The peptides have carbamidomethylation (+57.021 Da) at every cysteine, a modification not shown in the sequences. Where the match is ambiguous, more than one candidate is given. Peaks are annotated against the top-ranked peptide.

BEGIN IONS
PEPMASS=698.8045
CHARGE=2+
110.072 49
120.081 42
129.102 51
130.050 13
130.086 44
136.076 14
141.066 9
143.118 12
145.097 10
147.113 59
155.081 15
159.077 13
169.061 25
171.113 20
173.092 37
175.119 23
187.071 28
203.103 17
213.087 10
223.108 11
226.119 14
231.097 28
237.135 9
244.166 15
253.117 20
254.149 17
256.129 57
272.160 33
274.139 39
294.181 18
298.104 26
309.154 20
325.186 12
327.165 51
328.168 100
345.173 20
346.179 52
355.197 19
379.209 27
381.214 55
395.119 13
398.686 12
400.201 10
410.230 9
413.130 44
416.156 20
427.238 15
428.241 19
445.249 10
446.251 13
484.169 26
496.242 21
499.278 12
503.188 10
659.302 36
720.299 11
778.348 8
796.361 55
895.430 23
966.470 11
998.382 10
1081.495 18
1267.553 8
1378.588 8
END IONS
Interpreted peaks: 147.113 (y1); 294.181 (y2); 381.214 (y3); 496.242 (y4); 659.302 (y5); 796.361 (y6); 398.686 (y6++); 895.430 (y7); 966.470 (y8); 1081.495 (y9); 1267.553 (y11); 187.071 (b2); 129.102 (y1-H2O); 130.086 (y1-NH3); 778.348 (y6-H2O); 169.061 (b2-H2O); 298.104 (b3-H2O); 413.130 (b4-H2O); 484.169 (b5-H2O); 720.299 (b7-H2O); 998.382 (b9-H2O); 159.077 (a2); 143.118 (internal-AV-CO); 171.113 (internal-AV); 237.135 (internal-VH); 400.201 (internal-VHY); 416.156 (internal-HYD); 503.188 (internal-HYDS); 110.072 (imm H); 120.081 (imm F); 136.076 (imm Y)
Leading candidate: EGEDAVHYDSFK
ID confidence: high
Other contenders: none found
PTMs: none; Mass error: +0.1 ppm; Cleavages seen: 11 of 11; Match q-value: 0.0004; Stretches of unproven order: none

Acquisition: Species in the dataset: Spodoptera frugiperda and Trichoplusia ni. Conditions of this sample: strain: Sf21; material: cells; extract: tryptic peptides, high pH reversed-phase prefractionated; method: MaxQuant Andromeda peak list, HCD FTMS. Enzyme: trypsin. Fragments with a clear isotope pattern were recalculated as singly charged ions.